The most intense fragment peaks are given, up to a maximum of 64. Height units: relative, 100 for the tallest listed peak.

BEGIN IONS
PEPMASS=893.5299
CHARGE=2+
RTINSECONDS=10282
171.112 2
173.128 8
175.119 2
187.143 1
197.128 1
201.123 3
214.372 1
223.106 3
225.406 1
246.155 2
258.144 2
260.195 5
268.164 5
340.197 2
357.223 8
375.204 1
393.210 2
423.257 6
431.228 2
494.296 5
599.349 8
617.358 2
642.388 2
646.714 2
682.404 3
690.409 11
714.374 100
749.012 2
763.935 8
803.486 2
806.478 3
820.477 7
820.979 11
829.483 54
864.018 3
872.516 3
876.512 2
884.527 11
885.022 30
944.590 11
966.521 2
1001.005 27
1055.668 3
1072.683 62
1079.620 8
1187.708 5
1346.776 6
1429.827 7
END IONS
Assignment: SLRLEDLRIPVAYLK
Confidence: confident, 99%
Formula: C82H140N22O22
Precursor error: -3.4 ppm
Explained intensity: 71%
Neutral mass: 1785.045 Da
Matched peaks: 171.112 -> int VA, 173.128 -> a2, 197.128 -> int PV, 201.123 -> b2, 260.195 -> y2, 268.164 -> int PVA, 340.197 -> b3-17, 357.223 -> b3, 423.257 -> y3, 431.228 -> int PVAY, 494.296 -> y4, 599.349 -> b5, 682.404 -> b12^2+, 690.409 -> y6, 714.374 -> b6, 763.935 -> b13^2+, 820.477 -> b14^2+, 820.979 -> b14^2+ 13C, 884.527 -> precursor-18^2+, 885.022 -> precursor-17^2+, 1072.683 -> y9, 1079.620 -> b9-17, 1187.708 -> y10, 1346.776 -> b12-17, 1429.827 -> y12

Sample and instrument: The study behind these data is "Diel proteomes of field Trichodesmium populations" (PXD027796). Sample details: organism: Trichodesmium; material: colonies of mixed morphology; setting: open ocean surface, subtropical Atlantic; extract: SDS protein extract, tryptic digest. The proteins underwent trypsin digestion. Data acquired on Q Exactive HF.